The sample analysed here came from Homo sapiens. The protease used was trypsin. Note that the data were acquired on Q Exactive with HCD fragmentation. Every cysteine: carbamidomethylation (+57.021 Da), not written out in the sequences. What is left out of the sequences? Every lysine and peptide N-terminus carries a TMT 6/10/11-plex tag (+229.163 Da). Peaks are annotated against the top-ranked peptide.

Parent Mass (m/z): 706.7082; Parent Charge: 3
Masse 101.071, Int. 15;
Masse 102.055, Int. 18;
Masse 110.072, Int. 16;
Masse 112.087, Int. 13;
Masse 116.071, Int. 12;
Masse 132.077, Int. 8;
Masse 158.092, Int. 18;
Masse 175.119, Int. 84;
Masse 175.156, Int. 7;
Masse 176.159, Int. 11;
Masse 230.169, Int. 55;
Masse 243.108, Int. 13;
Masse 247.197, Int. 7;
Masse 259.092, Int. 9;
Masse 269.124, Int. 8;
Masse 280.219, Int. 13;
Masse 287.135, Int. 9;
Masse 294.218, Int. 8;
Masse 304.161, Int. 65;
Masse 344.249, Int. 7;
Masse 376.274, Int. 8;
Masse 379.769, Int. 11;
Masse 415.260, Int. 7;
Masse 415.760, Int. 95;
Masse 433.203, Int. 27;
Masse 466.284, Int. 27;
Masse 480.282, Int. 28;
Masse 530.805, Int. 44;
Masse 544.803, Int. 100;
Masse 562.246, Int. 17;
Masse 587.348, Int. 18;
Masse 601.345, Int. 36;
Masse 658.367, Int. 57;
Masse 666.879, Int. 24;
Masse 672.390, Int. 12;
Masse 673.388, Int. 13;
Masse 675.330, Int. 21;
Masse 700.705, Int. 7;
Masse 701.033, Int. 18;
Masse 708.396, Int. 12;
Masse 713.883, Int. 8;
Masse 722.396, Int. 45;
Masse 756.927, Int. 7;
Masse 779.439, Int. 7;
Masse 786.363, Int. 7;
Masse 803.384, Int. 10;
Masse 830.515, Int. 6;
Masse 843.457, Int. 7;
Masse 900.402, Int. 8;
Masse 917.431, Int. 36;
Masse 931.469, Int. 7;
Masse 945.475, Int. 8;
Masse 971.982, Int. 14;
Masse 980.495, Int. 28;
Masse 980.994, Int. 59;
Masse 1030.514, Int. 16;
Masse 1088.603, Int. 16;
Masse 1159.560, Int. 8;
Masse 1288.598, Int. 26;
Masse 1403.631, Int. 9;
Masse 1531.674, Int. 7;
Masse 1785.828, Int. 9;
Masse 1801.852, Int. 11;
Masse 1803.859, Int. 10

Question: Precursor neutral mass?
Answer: 2117.103 Da, i.e. (m/z − 1.00728) × 3.

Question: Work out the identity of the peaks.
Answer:
175.119  y1 +R
304.161  y2 +E
433.203  y3 +E
562.246  y4 +E
675.330  y5 +I
803.384  y6 +Q
917.431  y7 +N
1030.514  y8 +I
1159.560  y9 +E
1288.598  y10 +E
1403.631  y11 +D
1531.674  y12 +Q
294.218  b1^2 +K
830.515  b3 +QD
415.760  b3^2
480.282  b4^2 +E
1088.603  b5 +E
544.803  b5^2
601.345  b6^2 +I
658.367  b7^2 +N
722.396  b8^2 +Q
843.457  b10^2 +IE
158.092  y1-17
287.135  y2-17
786.363  y6-17
900.402  y7-17
713.883  b8-17^2
700.705  parent-18^3
701.033  parent-17^3
243.108  NQ internal
259.092  EE internal
101.071  Q immonium
102.055  E immonium
112.087  R-17 immonium
230.169  tag ion

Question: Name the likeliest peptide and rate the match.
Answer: KQDEEINQIEEER (99%)